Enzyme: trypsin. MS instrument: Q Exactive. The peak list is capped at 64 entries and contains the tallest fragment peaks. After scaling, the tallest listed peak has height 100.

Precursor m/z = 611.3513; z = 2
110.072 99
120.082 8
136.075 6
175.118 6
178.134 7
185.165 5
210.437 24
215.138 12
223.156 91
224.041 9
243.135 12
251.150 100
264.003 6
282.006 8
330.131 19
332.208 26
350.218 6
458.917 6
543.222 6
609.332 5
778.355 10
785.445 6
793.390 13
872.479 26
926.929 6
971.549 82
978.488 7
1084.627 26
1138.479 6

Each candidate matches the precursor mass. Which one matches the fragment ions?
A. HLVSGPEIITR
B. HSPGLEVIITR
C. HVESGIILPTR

It is A, HLVSGPEIITR. Matched fragment ions of the b and y series: 7 for A, 2 for B and 2 for C.

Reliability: confident, 99%
Peak labels:
m/z 175.118: y1+
m/z 785.445: y7+
m/z 872.479: y8+
m/z 971.549: y9+
m/z 1084.627: y10+
m/z 251.150: b2+
m/z 350.218: b3+
m/z 332.208: b3-H2O+
m/z 223.156: a2+
m/z 215.138: IT internal
m/z 243.135: EI internal
m/z 110.072: imm H